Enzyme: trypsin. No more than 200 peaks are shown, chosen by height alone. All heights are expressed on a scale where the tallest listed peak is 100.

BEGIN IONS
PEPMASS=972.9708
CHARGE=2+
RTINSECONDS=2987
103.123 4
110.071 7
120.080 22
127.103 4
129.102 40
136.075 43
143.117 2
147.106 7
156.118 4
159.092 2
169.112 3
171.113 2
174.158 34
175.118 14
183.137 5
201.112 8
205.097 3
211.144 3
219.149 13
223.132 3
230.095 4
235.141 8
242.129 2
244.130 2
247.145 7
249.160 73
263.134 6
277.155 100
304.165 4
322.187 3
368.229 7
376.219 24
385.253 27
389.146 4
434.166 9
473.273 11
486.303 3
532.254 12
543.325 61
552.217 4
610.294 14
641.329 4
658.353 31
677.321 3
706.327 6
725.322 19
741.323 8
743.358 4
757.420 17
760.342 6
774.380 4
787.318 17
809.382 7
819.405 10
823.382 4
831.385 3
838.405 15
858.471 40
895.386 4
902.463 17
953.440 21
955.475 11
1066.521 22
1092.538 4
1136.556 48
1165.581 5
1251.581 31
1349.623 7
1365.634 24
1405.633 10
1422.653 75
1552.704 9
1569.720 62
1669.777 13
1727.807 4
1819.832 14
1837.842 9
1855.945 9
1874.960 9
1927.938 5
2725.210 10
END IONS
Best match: LYVFGNDYDTVDGTPIR
Confidence: 99%
Not ruled out: none in contention
Formula: C88H129N21O29
Precursor error: +0.3 ppm
Intensity explained: 64%
Cleavages seen: 13 of 16
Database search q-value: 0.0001
Observed mass: 1943.927 Da
Peak annotations: 120.080: F immonium, 136.075: Y immonium, 175.118: y1, 205.097: FG internal, 211.144: PI internal, 219.149: VF-CO internal, 247.145: VF internal, 249.160: a2, 277.155: b2, 304.165: VFG internal, 368.229: y3-NH3, 376.219: b3, 385.253: y3, 434.166: FGND internal, 486.303: y4, 543.325: y5, 641.329: y6-NH3, 658.353: y6, 677.321: b6-NH3, 757.420: y7, 809.382: b7, 858.471: y8, 955.475: y9-H2O, 1136.556: y10, 1251.581: y11, 1365.634: y12, 1405.633: y13-NH3, 1422.653: y13, 1552.704: y14-NH3, 1569.720: y14